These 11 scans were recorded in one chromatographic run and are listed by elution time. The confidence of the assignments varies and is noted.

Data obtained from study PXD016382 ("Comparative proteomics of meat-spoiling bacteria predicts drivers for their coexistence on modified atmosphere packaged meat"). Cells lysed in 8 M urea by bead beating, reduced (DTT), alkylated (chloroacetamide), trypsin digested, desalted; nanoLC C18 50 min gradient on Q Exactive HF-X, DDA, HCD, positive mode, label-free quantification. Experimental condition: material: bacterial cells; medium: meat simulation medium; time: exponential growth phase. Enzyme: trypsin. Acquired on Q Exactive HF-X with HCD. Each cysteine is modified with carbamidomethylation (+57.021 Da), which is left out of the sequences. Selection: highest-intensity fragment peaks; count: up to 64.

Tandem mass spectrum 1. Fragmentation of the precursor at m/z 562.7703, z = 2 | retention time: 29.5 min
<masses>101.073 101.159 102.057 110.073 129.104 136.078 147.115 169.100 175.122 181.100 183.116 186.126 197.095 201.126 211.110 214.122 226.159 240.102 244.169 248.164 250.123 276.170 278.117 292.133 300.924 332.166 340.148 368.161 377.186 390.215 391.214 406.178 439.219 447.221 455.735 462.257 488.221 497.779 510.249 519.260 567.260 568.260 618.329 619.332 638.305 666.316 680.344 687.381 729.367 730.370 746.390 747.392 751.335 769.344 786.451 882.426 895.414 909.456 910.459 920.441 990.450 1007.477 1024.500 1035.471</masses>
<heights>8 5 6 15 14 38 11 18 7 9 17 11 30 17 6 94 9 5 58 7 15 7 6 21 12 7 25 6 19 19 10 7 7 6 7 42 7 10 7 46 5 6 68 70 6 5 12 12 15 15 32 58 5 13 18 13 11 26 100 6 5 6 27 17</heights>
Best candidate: none found
Measured neutral mass: 1123.526 Da

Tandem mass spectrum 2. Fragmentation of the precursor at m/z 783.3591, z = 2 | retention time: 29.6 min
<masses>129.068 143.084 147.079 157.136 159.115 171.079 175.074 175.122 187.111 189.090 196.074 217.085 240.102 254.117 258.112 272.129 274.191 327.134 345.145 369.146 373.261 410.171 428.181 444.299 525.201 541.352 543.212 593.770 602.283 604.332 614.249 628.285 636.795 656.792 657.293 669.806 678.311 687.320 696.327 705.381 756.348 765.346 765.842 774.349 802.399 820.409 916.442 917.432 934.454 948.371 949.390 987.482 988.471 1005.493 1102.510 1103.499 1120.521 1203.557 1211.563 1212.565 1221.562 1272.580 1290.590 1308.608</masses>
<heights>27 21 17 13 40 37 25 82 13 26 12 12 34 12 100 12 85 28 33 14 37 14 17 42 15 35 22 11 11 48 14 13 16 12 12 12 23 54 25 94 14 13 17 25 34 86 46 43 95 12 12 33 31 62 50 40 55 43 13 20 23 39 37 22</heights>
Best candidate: not identified
Measured neutral mass: 1564.704 Da

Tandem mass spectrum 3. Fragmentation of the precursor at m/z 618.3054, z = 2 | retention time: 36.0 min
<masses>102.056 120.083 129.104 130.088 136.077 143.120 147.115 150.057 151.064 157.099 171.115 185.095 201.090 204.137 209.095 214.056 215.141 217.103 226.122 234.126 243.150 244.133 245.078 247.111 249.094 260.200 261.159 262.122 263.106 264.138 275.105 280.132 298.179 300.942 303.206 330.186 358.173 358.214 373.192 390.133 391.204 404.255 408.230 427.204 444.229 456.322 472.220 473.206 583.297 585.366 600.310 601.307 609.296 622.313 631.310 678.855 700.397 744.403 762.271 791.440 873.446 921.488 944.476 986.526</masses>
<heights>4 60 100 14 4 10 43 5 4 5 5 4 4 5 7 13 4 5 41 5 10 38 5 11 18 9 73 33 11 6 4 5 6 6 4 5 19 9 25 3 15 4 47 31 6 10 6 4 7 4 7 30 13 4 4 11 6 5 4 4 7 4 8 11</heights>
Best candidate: QYDEDEPVLK
Confidence: probable, 90%
Bond coverage: 6 of 9; Source protein: Spermidine/putrescine import ATP-binding protein PotA (potA, A0A2R8A302); Measured neutral mass: 1234.596 Da; Residues whose order the peaks leave open: Q1-Y2, D3-E4, P7-V8
Assigned peaks: 102.056 (imm. E) | 129.104 (y1-H2O) | 130.088 (y1-NH3) | 136.077 (imm. Y) | 147.115 (y1) | 260.200 (y2) | 264.138 (a2) | 275.105 (b2-NH3) | 390.133 (b3-NH3) | 456.322 (y4) | 585.366 (y5) | 609.296 (precursor-H2O^2) | 700.397 (y6) | 762.271 (b6-H2O) | 944.476 (y8)
Probably co-isolated: TM[+15.9949]IELDGTPNK, charge 2, m/z 617.81; its peaks: 249.094 (b2) | 261.159 (y2) | 358.214 (y3) | 631.310 (y6) | 744.403 (y7) | 873.446 (y8) | 986.526 (y9)

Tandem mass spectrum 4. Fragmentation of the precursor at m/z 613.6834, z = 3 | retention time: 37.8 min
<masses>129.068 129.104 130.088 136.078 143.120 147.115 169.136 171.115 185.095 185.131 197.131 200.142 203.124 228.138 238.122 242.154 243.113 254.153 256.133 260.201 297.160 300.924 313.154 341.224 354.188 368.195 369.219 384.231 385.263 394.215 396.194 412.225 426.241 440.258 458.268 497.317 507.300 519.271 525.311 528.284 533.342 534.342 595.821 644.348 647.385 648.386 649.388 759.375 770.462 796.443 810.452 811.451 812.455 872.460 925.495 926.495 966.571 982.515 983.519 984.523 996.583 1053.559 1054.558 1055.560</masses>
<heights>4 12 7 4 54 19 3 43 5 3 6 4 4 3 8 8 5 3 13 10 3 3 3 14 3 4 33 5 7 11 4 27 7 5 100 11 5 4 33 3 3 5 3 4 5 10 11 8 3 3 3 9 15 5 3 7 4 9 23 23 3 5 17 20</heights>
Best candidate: unknown
Measured neutral mass: 1838.028 Da

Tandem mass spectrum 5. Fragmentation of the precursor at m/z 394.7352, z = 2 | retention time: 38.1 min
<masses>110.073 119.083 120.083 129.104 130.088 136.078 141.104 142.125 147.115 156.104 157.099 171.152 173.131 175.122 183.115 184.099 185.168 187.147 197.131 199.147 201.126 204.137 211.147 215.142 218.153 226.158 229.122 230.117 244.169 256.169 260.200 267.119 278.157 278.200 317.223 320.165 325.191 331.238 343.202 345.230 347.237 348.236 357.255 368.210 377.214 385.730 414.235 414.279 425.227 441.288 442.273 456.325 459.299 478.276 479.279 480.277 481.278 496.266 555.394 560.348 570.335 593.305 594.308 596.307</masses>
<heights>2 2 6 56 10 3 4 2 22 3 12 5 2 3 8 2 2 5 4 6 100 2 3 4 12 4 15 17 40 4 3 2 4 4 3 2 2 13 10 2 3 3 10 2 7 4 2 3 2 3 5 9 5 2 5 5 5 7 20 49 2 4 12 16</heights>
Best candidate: DLTQLAK
Confidence: probable, 85%
Bond coverage: 5 of 6; Measured neutral mass: 787.456 Da; Residues whose order the peaks leave open: D1-L2
Assigned peaks: 129.104 (y1-H2O) | 130.088 (y1-NH3) | 147.115 (y1) | 201.126 (a2) | 218.153 (y2) | 229.122 (b2) | 325.191 (int. LTQ-H2O) | 331.238 (y3) | 343.202 (int. LTQ) | 385.730 (precursor-H2O^2) | 441.288 (y4-H2O) | 442.273 (y4-NH3) | 459.299 (y4) | 560.348 (y5)

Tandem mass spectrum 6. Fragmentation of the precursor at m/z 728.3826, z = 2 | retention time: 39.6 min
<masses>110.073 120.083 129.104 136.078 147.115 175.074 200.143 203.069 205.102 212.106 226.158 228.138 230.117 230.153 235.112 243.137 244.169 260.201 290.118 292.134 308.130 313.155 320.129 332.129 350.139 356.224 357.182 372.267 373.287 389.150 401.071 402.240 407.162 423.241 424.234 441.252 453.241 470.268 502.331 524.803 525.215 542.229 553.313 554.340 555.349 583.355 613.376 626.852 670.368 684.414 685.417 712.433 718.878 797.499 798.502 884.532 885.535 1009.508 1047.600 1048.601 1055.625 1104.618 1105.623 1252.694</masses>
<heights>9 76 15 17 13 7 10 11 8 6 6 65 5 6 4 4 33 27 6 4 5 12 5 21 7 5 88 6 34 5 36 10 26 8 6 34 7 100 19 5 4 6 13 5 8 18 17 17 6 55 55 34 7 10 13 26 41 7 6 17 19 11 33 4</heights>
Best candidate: no confident match
Measured neutral mass: 1454.751 Da

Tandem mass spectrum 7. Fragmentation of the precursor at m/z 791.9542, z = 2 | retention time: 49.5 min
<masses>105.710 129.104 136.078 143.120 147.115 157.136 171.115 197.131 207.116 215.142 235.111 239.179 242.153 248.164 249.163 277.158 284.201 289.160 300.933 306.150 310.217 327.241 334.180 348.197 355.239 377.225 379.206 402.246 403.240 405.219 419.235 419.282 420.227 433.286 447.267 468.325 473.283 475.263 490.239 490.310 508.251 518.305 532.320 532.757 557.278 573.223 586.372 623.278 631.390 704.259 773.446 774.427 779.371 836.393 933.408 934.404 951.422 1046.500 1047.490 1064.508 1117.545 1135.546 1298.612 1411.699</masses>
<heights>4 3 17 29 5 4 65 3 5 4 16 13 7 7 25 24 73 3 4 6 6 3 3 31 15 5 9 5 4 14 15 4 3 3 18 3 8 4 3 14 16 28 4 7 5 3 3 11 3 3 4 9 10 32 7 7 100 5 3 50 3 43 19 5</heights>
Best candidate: unidentified
Measured neutral mass: 1581.894 Da

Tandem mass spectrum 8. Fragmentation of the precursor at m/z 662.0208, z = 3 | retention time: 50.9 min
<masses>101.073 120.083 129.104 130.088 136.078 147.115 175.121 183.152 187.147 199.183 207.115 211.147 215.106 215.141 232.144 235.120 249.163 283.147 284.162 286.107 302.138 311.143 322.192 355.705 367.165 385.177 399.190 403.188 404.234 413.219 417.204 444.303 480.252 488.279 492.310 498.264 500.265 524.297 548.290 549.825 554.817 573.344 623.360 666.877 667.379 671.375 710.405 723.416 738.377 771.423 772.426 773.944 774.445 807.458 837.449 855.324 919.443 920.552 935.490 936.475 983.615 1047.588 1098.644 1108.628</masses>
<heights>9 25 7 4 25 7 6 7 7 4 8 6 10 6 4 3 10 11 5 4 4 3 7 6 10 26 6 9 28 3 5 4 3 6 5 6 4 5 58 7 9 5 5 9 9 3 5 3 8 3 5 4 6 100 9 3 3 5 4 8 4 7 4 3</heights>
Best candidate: unidentified
Measured neutral mass: 1983.041 Da

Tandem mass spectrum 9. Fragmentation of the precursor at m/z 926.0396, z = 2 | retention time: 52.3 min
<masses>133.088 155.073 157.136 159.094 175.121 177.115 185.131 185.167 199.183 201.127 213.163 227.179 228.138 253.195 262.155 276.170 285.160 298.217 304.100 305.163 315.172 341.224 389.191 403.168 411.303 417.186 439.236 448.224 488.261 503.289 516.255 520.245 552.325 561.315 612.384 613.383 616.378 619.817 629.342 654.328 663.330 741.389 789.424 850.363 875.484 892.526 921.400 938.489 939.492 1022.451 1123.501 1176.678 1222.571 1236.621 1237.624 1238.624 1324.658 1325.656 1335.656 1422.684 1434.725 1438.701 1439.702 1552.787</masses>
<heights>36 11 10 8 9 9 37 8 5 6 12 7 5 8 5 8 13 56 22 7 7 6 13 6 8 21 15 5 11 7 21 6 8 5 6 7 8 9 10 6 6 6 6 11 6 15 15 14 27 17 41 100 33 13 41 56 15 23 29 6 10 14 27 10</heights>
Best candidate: unknown
Measured neutral mass: 1850.065 Da

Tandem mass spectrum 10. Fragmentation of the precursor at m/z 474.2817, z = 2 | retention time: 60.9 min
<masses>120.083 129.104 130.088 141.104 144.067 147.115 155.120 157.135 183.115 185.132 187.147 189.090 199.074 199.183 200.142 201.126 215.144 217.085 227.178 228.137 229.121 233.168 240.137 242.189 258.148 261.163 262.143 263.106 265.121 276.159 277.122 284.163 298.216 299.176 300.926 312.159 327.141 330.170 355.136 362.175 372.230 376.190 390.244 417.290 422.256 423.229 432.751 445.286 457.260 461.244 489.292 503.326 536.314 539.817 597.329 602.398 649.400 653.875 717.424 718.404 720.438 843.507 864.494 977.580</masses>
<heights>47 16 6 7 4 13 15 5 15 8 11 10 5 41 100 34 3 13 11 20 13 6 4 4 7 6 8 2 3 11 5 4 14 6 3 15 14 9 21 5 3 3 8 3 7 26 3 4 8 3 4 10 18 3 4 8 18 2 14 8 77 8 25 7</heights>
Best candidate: none found
Measured neutral mass: 946.549 Da

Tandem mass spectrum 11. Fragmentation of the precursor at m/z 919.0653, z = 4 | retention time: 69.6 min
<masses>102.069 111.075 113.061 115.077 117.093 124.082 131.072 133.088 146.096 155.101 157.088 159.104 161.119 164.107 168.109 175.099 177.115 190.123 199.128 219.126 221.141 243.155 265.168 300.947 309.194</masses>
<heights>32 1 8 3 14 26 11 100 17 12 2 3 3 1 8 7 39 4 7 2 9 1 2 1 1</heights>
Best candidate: unidentified
Measured neutral mass: 3672.232 Da